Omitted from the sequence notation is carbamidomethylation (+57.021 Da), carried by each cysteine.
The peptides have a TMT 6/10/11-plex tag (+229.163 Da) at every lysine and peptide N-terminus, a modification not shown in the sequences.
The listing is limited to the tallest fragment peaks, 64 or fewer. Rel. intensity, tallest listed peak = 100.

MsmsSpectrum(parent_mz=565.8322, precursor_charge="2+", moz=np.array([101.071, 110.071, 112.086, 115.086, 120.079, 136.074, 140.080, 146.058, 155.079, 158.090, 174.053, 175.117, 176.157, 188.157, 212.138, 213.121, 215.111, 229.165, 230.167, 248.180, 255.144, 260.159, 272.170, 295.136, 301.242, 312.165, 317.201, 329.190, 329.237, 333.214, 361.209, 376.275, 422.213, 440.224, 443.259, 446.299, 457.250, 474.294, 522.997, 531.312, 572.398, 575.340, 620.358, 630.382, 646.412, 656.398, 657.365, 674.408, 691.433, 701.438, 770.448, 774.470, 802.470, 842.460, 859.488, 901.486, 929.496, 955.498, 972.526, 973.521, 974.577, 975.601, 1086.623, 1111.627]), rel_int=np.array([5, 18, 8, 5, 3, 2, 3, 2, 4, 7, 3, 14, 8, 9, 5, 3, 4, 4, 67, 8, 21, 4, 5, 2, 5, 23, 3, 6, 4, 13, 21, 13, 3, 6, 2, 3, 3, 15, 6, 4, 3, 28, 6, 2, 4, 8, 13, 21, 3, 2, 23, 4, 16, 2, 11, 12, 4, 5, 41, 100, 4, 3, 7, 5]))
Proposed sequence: MITVQGPR [very high]
Modified residues: only the fixed ones | Formula: C46[13C]4H88N13[15N]O13S | Error: +1.6 ppm | Cleavages seen: 7 of 7 | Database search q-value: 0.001 | Organism: Nematostella vectensis | Observed mass: 1129.650 Da | Stretches of unproven order: none
Annotated peaks:
- Q immonium, 101.071
- R-17 immonium, 112.086
- y1-17, 158.090
- y1, 175.117
- tag ion, 230.167
- y2-17, 255.144
- y2, 272.170
- y3-17, 312.165
- y3, 329.190
- a1, 333.214
- b1, 361.209
- y4-17, 440.224
- a2, 446.299
- y4, 457.250
- b2, 474.294
- b3, 575.340
- a4, 646.412
- b4-18, 656.398
- y6, 657.365
- b4, 674.408
- y7, 770.448
- a5, 774.470
- b5, 802.470
- b6-17, 842.460
- b6, 859.488

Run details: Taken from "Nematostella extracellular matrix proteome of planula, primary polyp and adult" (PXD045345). Organism: Nematostella vectensis. Recorded for this sample: material: decellularized mesoglea (extracellular matrix). Enzymatic digestion was performed using trypsin. Instrument | Q Exactive.